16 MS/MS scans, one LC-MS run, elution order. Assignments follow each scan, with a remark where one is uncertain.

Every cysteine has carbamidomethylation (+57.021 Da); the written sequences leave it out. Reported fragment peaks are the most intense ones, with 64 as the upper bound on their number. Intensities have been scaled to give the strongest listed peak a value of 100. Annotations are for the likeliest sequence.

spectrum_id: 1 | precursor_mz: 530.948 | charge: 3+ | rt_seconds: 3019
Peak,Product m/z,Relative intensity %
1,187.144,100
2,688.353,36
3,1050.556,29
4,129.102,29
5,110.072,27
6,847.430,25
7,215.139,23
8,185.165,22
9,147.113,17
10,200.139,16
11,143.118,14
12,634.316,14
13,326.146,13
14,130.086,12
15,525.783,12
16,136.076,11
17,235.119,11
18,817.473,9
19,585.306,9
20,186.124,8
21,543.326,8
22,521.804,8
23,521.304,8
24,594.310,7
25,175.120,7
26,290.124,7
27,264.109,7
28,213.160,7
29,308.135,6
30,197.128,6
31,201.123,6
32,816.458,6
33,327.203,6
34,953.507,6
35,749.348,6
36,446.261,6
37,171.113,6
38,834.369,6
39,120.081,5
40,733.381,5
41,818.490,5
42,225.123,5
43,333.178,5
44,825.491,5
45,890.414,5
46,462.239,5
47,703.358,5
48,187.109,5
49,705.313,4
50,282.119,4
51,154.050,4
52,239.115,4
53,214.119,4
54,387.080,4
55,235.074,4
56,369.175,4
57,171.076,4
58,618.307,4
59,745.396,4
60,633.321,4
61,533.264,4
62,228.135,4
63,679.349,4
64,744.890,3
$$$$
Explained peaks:
147.113	y1
333.178	y3
446.261	y4
703.358	y6
953.507	y8
1050.556	y9
525.783	y9++
594.310	y10++
688.353	y12++
744.890	y13++
215.139	b2
129.102	y1-H2O
130.086	y1-NH3
585.306	y10-H2O++
679.349	y12-H2O++
197.128	b2-H2O
187.144	a2
143.118	internal LG-CO
171.113	internal LG
201.123	internal LS
235.119	internal HP
239.115	internal TH
308.135	internal STH-H2O
326.146	internal STH
110.072	imm. H
745.396	y13++ isotope
What it could be:
- TLSTHPHIQELGEK as its M+1 isotope - 99%
Intensity explained: 60%
Protein's organism: Nematostella vectensis
Order not shown by the fragments: S3-T4, H7-I8, Q9-E10, G12-E13

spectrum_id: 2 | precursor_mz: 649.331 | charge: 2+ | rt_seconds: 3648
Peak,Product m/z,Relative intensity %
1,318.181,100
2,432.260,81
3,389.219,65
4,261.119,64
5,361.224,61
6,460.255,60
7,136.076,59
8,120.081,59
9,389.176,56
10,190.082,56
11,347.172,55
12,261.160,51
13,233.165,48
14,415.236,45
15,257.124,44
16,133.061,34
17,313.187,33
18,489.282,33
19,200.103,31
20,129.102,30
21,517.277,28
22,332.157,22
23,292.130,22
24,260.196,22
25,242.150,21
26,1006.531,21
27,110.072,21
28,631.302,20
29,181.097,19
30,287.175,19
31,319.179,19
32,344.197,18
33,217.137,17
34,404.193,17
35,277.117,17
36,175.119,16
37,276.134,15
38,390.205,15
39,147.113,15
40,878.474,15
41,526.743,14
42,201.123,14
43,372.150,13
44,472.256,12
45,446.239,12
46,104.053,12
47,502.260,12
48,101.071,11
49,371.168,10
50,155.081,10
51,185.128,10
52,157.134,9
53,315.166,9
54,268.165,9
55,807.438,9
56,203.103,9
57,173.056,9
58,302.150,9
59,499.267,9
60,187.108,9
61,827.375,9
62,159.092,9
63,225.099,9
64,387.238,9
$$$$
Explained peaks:
175.119	y1
807.438	y6
878.474	y7
1006.531	y8
292.130	b2
101.071	imm. Q
136.076	imm. Y
What it could be:
- YQQALQVYER - 60%

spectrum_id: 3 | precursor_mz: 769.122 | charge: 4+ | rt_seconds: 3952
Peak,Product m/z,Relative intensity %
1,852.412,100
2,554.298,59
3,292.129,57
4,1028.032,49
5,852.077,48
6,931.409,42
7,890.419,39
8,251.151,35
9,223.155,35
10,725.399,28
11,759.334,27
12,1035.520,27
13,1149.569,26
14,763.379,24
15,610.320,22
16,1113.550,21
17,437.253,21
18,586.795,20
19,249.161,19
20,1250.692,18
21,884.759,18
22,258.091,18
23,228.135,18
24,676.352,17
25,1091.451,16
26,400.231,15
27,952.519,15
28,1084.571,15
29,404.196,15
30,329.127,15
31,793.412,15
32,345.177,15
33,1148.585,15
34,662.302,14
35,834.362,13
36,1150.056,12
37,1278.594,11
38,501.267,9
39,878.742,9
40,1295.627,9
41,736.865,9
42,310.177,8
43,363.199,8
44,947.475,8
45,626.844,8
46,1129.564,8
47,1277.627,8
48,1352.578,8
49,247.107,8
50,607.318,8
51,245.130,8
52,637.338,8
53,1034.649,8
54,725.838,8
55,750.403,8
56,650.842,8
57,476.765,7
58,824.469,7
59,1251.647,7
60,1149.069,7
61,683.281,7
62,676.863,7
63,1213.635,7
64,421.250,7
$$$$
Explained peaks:
890.419	y16++
1113.550	y20++
1149.069	y21++
852.077	y23+++
292.129	b3
852.412	y23+++ isotope
1149.569	y21++ isotope
What it could be:
- GAYINPCAPVHIITGSAGCSEDHDKFKK as its M+1 isotope - 55%

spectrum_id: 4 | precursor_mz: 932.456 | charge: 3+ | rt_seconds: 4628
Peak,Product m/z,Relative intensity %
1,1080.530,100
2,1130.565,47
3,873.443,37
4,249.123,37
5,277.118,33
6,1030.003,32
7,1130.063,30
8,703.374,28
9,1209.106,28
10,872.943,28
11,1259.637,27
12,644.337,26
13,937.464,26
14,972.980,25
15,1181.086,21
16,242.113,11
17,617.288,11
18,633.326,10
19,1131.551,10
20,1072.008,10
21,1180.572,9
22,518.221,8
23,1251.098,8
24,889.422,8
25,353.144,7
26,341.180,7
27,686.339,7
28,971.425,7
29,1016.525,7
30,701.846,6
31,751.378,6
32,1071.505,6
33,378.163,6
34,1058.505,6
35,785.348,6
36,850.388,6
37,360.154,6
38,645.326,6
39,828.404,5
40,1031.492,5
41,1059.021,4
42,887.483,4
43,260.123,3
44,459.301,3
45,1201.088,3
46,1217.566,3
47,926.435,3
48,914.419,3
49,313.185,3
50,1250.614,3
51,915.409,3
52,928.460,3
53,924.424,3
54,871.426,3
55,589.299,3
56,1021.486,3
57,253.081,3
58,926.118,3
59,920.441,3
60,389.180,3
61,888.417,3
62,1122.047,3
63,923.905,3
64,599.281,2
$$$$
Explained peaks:
703.374	y7
887.483	y9
1016.525	y10
1131.551	y11
644.337	y12++
701.846	y13++
751.378	y14++
872.943	y17++
937.464	y18++
972.980	y19++
1030.003	y20++
1080.530	y21++
1130.063	y22++
1180.572	y23++
1209.106	y24++
1259.637	y25++
277.118	b2
378.163	b3
850.388	b8
589.299	y6-NH3
686.339	y7-NH3
928.460	y18-H2O++
1021.486	y20-NH3++
1071.505	y21-H2O++
1072.008	y21-NH3++
1250.614	y25-H2O++
1251.098	y25-NH3++
360.154	b3-H2O
518.221	b5-H2O
617.288	b6-H2O
249.123	a2
926.118	parent-H2O+++
926.435	parent-NH3+++
242.113	internal TGT-H2O
260.123	internal TGT
873.443	y17++ isotope
1130.565	y22++ isotope
What it could be:
- FETGTVTNAEGSVVDRDEALPTTGTAR as its M+1 isotope - 99%
Intensity explained: 83%
Protein's organism: Nematostella vectensis
Order not shown by the fragments: F1-E2, G11-V13, A19-L20, P21-R27

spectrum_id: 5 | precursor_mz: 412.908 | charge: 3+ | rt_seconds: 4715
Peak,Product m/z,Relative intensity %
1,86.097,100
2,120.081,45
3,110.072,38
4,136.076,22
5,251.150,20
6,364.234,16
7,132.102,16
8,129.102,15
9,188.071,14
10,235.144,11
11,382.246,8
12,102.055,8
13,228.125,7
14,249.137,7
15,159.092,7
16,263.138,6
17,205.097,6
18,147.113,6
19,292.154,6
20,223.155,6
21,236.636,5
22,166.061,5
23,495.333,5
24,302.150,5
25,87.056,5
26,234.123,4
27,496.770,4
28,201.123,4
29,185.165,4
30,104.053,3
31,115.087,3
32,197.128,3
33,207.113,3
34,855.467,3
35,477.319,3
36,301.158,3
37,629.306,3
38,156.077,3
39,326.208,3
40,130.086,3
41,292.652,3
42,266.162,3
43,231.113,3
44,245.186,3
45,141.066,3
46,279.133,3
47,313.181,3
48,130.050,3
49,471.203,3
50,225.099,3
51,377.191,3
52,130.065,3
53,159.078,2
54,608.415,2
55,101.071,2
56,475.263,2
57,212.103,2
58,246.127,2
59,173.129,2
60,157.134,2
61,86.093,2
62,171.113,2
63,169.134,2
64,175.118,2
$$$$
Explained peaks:
132.102	y1
382.246	y3
495.333	y4
608.415	y5
629.306	b6
855.467	b8
251.150	y2-H2O
364.234	y3-H2O
477.319	y4-H2O
101.071	a1
86.097	imm. L/I
110.072	imm. H
159.092	imm. W
What it could be:
- QVGSAWILIHL - 30%

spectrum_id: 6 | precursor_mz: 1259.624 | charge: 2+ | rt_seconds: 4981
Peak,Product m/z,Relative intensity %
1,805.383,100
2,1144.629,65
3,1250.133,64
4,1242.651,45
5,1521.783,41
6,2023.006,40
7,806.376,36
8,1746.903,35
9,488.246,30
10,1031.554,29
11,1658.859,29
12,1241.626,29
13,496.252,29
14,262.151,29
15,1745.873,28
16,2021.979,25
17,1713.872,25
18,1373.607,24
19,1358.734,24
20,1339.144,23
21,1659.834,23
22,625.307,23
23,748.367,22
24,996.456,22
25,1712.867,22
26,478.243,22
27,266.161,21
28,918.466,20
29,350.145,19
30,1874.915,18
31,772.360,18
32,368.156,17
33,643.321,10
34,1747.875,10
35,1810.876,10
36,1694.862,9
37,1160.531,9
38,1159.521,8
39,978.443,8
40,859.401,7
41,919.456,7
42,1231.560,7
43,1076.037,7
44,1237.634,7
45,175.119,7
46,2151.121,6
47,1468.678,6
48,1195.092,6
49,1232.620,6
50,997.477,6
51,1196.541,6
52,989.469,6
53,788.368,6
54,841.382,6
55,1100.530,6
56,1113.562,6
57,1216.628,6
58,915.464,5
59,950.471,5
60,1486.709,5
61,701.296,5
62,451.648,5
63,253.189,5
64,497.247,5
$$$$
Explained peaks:
175.119	y1
262.151	y2
488.246	y4
748.367	y6
805.383	y7
918.466	y8
1031.554	y9
1144.629	y10
1358.734	y12
1521.783	y13
1658.859	y14
1745.873	y15
1874.915	y16
2021.979	y17
368.156	b3
496.252	b4
643.321	b5
772.360	b6
859.401	b7
996.456	b8
1159.521	b9
1373.607	b11
1486.709	b12
1712.867	b14
788.368	y7-NH3
1242.651	y11-NH3
350.145	b3-H2O
478.243	b4-H2O
625.307	b5-H2O
841.382	b7-H2O
978.443	b8-H2O
1468.678	b12-H2O
1694.862	b14-H2O
1250.133	parent-H2O++
266.161	internal HK
1160.531	b9 isotope
1713.872	b14 isotope
What it could be:
- ETHKFESHYVDILIGPYPESR as its M+1 isotope - 99%
Intensity explained: 74%
Protein's organism: Nematostella vectensis
Order not shown by the fragments: E1-H3, V10-D11, P16-Y17, P18-E19

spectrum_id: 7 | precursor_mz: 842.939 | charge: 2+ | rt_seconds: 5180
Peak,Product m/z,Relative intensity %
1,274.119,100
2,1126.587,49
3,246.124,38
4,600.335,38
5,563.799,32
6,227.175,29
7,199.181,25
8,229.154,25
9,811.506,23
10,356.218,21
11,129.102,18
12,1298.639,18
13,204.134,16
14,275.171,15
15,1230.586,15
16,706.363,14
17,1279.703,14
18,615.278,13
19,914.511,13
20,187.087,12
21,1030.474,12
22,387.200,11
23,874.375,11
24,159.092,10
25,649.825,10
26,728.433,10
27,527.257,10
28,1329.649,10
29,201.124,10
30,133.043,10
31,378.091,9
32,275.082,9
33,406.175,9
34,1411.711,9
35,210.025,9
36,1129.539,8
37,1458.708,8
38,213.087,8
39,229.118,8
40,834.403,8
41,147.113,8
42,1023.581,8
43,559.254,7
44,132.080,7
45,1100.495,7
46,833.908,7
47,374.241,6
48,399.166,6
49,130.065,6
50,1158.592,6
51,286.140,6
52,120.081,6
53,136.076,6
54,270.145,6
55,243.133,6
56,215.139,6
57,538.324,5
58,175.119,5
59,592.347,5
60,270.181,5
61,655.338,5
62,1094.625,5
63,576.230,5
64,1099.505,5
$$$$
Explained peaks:
406.175	y3
874.375	y8
1030.474	y9
1129.539	y10
1230.586	y11
1329.649	y12
1458.708	y13
227.175	b2
356.218	b3
811.506	b7
1023.581	b9
1094.625	b10
1279.703	b12
229.118	y2-NH3
538.324	b5-H2O
199.181	a2
133.043	imm. C(cam)
What it could be:
- LLEVTVRPDAGQCNL - 99%
Intensity explained: 26%
Protein's organism: Nematostella vectensis
Order not shown by the fragments: P8-D9, G11-Q12, C13-L15

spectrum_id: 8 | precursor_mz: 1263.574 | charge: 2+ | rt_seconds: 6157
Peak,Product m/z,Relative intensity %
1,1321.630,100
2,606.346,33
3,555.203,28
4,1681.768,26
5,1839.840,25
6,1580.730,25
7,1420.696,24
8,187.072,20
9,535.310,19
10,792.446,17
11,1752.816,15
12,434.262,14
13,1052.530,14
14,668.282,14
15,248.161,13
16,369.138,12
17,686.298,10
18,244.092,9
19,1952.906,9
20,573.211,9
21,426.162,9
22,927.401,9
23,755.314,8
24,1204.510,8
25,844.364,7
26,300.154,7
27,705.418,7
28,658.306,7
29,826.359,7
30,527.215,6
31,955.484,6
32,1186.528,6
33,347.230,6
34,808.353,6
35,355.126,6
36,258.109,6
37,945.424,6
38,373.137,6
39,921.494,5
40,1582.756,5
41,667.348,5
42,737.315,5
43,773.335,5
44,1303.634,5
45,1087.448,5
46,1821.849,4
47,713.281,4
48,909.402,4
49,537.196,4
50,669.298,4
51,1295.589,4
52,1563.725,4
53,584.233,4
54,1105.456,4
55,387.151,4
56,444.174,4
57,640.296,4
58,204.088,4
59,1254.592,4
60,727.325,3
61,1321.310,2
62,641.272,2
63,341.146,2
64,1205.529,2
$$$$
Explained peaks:
248.161	y2
347.230	y3
434.262	y4
535.310	y5
606.346	y6
705.418	y7
792.446	y8
921.494	y9
1052.530	y10
1321.630	y13
1420.696	y14
1580.730	y15
1681.768	y16
1752.816	y17
1839.840	y18
1952.906	y19
258.109	b3
387.151	b4
444.174	b5
573.211	b6
686.298	b7
773.335	b8
844.364	b9
945.424	b10
1105.456	b11
1204.510	b12
1303.634	y13-H2O
1563.725	y15-NH3
1821.849	y18-H2O
369.138	b4-H2O
426.162	b5-H2O
555.203	b6-H2O
668.282	b7-H2O
755.314	b8-H2O
826.359	b9-H2O
927.401	b10-H2O
1087.448	b11-H2O
658.306	a7
187.072	internal GE
244.092	internal GEG
300.154	internal GEL
373.137	internal GEGE
What it could be:
- EAGEGELSATCVGPDMESVATSVTK as its M+1 isotope - 98%
Intensity explained: 86%
Protein's organism: Nematostella vectensis
Order not shown by the fragments: E1-G3, G13-D15, T24-K25

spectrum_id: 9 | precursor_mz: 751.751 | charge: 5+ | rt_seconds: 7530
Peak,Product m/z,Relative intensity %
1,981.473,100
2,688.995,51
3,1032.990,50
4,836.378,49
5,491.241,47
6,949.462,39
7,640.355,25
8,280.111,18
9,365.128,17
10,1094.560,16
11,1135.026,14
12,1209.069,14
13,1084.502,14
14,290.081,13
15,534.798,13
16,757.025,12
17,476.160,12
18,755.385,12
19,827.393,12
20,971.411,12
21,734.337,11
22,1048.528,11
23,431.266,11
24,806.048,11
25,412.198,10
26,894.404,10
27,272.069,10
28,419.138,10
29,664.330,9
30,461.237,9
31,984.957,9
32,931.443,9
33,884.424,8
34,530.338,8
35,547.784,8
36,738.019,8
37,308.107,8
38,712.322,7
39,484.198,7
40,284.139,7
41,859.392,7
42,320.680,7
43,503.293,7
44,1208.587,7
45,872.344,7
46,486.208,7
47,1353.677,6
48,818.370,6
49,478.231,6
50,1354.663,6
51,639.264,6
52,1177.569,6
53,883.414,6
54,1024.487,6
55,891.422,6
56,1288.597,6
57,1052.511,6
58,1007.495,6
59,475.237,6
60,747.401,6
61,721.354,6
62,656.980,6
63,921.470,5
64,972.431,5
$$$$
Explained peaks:
503.293	y4
640.355	y5
320.680	y5++
755.385	y6
884.424	y7
981.473	y8
491.241	y8++
1094.560	y9
547.784	y9++
827.393	y13++
891.422	y14++
1032.990	y16++
688.995	y16+++
738.019	y17+++
1135.026	y18++
757.025	y18+++
806.048	y19+++
1288.597	y20++
859.392	y20+++
478.231	b4
664.330	b6
721.354	b7
836.378	b8
949.462	b9
475.237	b9++
1048.528	b10
1177.569	b11
1024.487	y16-NH3++
818.370	b8-H2O
931.443	b9-H2O
921.470	a9
272.069	internal EC-H2O
280.111	internal CF-CO
284.139	internal PW
290.081	internal EC
308.107	internal CF
365.128	internal CFG
412.198	internal PWQ
712.322	internal PWQHY
What it could be:
- SDKFSVGDIVECFGFPWQHYCVLPEDHQSLR as its M+2 isotope - 99%
Intensity explained: 76%
Protein's organism: Nematostella vectensis
Order not shown by the fragments: S1-F4, S5-V6, P16-W17, H19-V22, Q28-R31

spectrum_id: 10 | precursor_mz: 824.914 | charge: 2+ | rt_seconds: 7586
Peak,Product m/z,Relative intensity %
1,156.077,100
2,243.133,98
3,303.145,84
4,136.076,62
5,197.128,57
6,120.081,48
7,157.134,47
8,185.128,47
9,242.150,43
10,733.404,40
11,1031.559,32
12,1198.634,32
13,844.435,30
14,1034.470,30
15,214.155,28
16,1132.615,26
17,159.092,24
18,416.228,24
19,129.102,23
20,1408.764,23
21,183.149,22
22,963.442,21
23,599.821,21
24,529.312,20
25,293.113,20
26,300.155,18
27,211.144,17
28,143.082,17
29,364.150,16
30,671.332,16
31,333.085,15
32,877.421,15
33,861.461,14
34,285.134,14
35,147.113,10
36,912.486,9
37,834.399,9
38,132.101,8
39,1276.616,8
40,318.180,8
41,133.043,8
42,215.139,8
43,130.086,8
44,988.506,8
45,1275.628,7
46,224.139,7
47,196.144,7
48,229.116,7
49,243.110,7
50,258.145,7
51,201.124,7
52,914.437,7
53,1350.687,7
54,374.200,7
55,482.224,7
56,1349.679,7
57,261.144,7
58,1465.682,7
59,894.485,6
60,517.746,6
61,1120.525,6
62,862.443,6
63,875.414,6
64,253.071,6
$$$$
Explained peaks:
156.077	y1
303.145	y2
416.228	y3
529.312	y4
733.404	y6
861.461	y7
1031.559	y9
1132.615	y10
1349.679	y12
185.128	b2
300.155	b3
285.134	y2-H2O
844.435	y7-NH3
1275.628	y11-NH3
157.134	a2
214.155	internal LQ-CO
242.150	internal LQ
318.180	internal GFL
333.085	internal DGC
120.081	imm. F
133.043	imm. C(cam)
1350.687	y12 isotope
What it could be:
- LADGCTGLQGFLIFH - 99%
Intensity explained: 49%
Order not shown by the fragments: L1-A2, G4-C5, G7-L8, G10-F11

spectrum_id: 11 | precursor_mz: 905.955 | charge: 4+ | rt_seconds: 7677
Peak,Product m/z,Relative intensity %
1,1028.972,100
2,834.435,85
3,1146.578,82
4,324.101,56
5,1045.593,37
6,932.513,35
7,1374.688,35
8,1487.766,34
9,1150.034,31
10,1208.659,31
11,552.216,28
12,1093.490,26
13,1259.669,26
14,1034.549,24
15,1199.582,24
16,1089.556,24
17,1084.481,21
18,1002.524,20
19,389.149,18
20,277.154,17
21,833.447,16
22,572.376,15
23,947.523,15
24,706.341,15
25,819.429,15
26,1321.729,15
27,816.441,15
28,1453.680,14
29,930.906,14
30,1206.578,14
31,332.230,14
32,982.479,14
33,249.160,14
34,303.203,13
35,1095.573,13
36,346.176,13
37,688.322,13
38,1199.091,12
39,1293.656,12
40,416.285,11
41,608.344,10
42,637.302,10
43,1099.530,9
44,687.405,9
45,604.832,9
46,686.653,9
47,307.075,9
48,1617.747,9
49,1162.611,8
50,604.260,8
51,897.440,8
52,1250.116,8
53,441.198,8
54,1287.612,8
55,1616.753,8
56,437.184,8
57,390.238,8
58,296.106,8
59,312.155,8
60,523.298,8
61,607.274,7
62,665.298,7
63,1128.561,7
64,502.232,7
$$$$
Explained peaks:
332.230	y3
608.344	y5
834.435	y7
947.523	y8
1034.549	y9
1162.611	y10
1293.656	y11
1453.680	y12
1616.753	y13
930.906	y15++
1028.972	y17++
1093.490	y18++
1150.034	y19++
1206.578	y20++
833.447	b7
932.513	b8
1045.593	b9
523.298	b9++
1208.659	b10
604.832	b10++
1321.729	b11
1002.524	b17++
1084.481	y18-H2O++
249.160	internal LY-CO
277.154	internal LY
296.106	internal YC-CO
312.155	internal PVD
324.101	internal YC
390.238	internal LYL
441.198	internal EPVD
604.260	internal PVDEY
1617.747	y13 isotope
What it could be:
- LLKEGYEVLYLIEPVDEYCMQSLPEFEGKK as its M+1 isotope - 99%
Intensity explained: 57%
Protein's organism: Nematostella vectensis
Order not shown by the fragments: L1-E7, P14-V15, D16-E17, P24-E25, F26-E27, G28-K30

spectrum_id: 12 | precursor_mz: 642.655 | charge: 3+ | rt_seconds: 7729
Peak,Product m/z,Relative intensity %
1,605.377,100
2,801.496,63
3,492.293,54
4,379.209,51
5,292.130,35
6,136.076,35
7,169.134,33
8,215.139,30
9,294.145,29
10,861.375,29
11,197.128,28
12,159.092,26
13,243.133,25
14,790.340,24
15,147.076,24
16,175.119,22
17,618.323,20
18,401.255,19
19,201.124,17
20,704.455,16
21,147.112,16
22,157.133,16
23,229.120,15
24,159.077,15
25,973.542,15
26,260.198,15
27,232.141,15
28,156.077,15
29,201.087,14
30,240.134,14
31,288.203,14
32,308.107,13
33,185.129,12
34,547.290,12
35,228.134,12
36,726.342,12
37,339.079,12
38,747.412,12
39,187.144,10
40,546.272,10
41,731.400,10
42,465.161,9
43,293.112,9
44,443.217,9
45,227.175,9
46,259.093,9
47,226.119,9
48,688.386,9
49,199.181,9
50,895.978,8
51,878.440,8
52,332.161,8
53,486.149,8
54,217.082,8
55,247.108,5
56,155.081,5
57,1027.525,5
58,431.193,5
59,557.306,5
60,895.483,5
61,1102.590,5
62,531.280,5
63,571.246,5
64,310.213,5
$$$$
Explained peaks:
175.119	y1
232.141	y2
379.209	y3
492.293	y4
605.377	y5
801.496	y7
401.255	y7++
973.542	y9
1102.590	y10
159.077	b2
240.134	b3-H2O
169.134	internal PV-CO
197.128	internal PV
199.181	internal LL-CO
217.082	internal DT
227.175	internal LL
293.112	internal YE
310.213	internal PVL
465.161	internal YEGD
136.076	imm. Y
159.092	imm. W
What it could be:
- ASVDTWYEGDPVLLFGR as its M+1 isotope - 99%
Intensity explained: 48%
Protein's organism: Nematostella vectensis
Order not shown by the fragments: A1-S2, V3-Y7, G9-D10, P11-V12

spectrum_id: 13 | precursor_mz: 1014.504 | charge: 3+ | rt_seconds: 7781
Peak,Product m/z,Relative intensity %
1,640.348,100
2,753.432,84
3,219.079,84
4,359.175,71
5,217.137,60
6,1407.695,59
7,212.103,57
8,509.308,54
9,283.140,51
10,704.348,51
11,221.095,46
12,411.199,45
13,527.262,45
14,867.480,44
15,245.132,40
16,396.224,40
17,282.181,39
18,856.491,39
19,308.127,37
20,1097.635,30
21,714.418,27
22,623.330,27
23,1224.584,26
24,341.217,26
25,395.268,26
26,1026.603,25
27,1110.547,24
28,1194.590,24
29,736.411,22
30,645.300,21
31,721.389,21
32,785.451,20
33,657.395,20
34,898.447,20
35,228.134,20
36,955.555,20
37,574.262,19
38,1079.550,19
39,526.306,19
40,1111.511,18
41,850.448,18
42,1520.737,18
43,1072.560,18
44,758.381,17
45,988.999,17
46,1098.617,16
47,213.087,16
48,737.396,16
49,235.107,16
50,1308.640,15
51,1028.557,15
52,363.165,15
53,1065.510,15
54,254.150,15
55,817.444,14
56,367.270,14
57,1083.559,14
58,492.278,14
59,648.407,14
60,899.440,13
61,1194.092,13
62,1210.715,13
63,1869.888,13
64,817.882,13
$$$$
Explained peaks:
221.095	y2
308.127	y3
1065.510	y10
245.132	b2
359.175	b3
527.262	b5
640.348	b6
753.432	b7
867.480	b8
1079.550	b10
988.999	b18++
1194.092	b22++
623.330	b6-NH3
736.411	b7-NH3
850.448	b8-NH3
217.137	a2
282.181	internal PAL
283.140	internal NPA
341.217	internal LIN
363.165	internal AQY
395.268	internal PALI
396.224	internal INPA
411.199	internal PNAQ
509.308	internal PALIN
574.262	internal PNAQY
645.300	internal PNAQYA
1194.590	b22++ isotope
What it could be:
- MINPALINPDPLSDEDKLPNAQYAISMA - 90%
Intensity explained: 54%
Order not shown by the fragments: M1-I2, P4-A5, P9-D10, P11-L18, P19-Q22, Y23-I25, M27-A28

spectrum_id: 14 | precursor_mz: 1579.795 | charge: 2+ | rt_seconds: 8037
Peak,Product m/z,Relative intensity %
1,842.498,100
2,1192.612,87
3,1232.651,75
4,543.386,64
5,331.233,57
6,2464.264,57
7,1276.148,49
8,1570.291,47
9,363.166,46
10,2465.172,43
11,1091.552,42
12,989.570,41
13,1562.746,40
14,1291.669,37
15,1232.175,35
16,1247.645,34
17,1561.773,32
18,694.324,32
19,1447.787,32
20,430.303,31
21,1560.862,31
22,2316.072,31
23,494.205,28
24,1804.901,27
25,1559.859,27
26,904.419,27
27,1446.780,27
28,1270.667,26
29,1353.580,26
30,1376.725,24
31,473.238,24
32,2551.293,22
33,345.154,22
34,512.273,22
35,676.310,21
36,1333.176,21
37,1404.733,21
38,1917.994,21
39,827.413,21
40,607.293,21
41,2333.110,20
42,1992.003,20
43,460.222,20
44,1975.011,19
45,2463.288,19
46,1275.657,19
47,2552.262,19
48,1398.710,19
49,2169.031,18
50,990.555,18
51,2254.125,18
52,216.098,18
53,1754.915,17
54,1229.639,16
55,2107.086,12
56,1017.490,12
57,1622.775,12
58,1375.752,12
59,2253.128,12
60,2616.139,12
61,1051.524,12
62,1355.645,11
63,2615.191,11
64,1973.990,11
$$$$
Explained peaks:
331.233	y3
430.303	y4
543.386	y5
842.498	y8
989.570	y9
1247.645	y11
1375.752	y12
1446.780	y13
1559.859	y14
1992.003	y18
2254.125	y20
2464.264	y22
1232.651	y22++
2551.293	y23
1276.148	y23++
363.166	b3
494.205	b4
607.293	b5
694.324	b6
1051.524	b9
2169.031	b19
2316.072	b20
2615.191	b23
1229.639	y11-H2O
1973.990	y18-H2O
1975.011	y18-NH3
345.154	b3-H2O
676.310	b6-H2O
1355.645	b24-H2O++
1570.291	parent-H2O++
216.098	internal SQ
460.222	internal SQML
473.238	internal PIFD
512.273	internal PSDLV
1447.787	y13 isotope
1560.862	y14 isotope
What it could be:
- FSQMLSPIFDQ(+0.98)TSDIAKEEFPSDLVLAK as its M+1 isotope - 90%
Intensity explained: 61%
Protein's organism: Nematostella vectensis
Order not shown by the fragments: F1-Q3, P7-I8, Q11-D14, P21-D23, L26-K28

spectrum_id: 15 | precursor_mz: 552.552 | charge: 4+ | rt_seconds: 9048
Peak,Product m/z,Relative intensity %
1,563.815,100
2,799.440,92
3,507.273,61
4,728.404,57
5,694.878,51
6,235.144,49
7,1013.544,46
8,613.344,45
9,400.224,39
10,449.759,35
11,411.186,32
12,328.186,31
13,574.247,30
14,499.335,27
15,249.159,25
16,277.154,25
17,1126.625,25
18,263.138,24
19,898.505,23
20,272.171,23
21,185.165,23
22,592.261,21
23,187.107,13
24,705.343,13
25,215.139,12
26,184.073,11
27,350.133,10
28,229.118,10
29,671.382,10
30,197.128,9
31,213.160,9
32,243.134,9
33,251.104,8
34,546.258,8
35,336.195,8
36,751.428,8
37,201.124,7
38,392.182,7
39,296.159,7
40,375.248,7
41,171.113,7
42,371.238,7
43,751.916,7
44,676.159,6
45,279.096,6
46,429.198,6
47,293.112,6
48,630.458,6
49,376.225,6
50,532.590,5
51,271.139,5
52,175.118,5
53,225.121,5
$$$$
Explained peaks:
175.118	y1
272.171	y2
371.238	y3
499.335	y4
671.382	y6
336.195	y6++
728.404	y7
799.440	y8
400.224	y8++
898.505	y9
449.759	y9++
1013.544	y10
507.273	y10++
1126.625	y11
563.815	y11++
613.344	y12++
694.878	y13++
751.428	y14++
243.134	b2
429.198	b4
592.261	b5
705.343	b6
225.121	b2-H2O
296.159	b3-H2O
411.186	b4-H2O
574.247	b5-H2O
215.139	a2
171.113	internal VA
185.165	internal VI-CO
197.128	internal VP
201.124	internal ID-CO
213.160	internal VI
229.118	internal ID
235.144	internal YV-CO
249.159	internal YI-CO
251.104	internal DY-CO
263.138	internal YV
277.154	internal YI
279.096	internal DY
328.186	internal VID
350.133	internal ADY
376.225	internal IYV
392.182	internal DYI
What it could be:
- ELADYIIYVIDVAGGDKVPR as its M+1 isotope - 99%
Intensity explained: 93%
Order not shown by the fragments: E1-L2, A3-D4, G15-D16

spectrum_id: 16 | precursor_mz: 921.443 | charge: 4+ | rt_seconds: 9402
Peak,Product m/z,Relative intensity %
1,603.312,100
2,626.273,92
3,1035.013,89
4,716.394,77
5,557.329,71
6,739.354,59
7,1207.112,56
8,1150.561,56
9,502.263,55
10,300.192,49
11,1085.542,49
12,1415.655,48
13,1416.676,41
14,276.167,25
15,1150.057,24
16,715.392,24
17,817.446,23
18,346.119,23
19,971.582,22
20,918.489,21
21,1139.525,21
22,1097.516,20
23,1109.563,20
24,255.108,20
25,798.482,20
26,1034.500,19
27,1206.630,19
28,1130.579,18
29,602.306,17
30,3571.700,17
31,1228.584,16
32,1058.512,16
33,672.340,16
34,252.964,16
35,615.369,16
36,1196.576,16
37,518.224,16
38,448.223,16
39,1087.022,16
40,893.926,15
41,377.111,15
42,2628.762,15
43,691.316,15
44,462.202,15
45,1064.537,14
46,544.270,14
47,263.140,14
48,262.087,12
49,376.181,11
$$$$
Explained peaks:
626.273	y4
739.354	y5
1139.525	y9
1085.542	b19++
1150.057	b20++
1206.630	b21++
1415.655	b25++
1416.676	y24-H2O++
1150.561	b20++ isotope
What it could be:
- INYAEQIRDTSLTIEHGVEELMDGDIICYQR as its M+1 isotope - 55%

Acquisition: Taxonomy: Nematostella vectensis. Digestion was done with trypsin. The spectra come from Q Exactive, and fragmentation was by HCD.